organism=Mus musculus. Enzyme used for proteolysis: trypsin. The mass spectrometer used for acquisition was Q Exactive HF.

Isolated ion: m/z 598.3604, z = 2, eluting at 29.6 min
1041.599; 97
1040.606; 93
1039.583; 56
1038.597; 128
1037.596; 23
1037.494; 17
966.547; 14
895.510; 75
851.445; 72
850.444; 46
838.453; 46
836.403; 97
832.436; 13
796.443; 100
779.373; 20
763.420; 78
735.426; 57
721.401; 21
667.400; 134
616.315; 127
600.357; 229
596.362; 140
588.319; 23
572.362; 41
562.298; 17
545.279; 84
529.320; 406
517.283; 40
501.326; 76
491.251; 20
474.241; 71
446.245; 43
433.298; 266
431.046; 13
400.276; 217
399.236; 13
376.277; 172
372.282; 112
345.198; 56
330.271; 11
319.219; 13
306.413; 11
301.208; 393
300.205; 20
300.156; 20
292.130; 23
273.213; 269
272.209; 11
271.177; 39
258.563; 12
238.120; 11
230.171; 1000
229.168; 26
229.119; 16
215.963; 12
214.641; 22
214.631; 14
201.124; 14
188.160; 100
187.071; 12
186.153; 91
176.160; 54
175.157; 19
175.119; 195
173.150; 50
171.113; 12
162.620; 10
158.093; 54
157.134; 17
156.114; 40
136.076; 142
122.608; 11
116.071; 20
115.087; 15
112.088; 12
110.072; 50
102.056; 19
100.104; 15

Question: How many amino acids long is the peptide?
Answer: The peptide has 7 residues.

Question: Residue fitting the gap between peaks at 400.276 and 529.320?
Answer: Measured gap 129.044 versus residue mass 129.043: a match to glutamate (E).

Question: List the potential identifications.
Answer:
1) [+229.1629]-AVEAYGK[+229.1629], 0.99

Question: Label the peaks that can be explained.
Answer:
immonium E 102.056
immonium Y 136.076
internal VE-CO 201.124
internal VE 229.119
intact tag 230.171
a1+ 273.213
internal AYG 292.130
internal VEA 300.156
b1+ 301.208
a2+ 372.282
y1+ 376.277
b2+ 400.276
y2+ 433.298
a3+ 501.326
b3+ 529.320
a4+ 572.362
y3+ 596.362
b4+ 600.357
y4+ 667.400
a5+ 735.426
b5+ 763.420
y5+ 796.443
y6+ 895.510
Looks chimeric with: [+229.1629]-DEAAYGALR/2 at m/z 597.82, with y1+ 175.119, b2+ 474.241, b3+ 545.279, b4+ 616.315, y7+ 721.401, b6+ 836.403, y8+ 850.444